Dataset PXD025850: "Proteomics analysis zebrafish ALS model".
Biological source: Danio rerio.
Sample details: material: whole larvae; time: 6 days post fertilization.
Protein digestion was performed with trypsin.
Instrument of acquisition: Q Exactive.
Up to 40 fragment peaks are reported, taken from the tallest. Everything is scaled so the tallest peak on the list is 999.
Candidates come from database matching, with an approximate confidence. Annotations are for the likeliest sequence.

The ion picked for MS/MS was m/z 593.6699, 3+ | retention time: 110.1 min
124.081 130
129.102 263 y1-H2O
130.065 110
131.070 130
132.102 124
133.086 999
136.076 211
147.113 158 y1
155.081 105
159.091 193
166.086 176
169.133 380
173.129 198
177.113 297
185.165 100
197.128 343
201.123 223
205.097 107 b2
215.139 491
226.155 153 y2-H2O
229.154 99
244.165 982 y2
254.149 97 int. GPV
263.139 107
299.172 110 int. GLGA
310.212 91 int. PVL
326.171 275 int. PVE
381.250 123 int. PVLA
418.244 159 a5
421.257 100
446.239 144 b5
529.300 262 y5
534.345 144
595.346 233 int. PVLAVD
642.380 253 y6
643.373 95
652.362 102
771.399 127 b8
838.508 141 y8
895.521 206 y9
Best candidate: FGLGAPVELGPVLAVDPK
Probability: 90%
Modified residues: none
Chemical formula: C84H135N19O23
Intensity explained: 44%
Bond coverage: 9 of 17
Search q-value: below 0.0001
Protein match: Titin isoform X1 (ttn.1, A0AC58GHJ4)
Residues the ladder does not order: F1-G2, L3-A5, P6-E8, P11-V12, A14-D16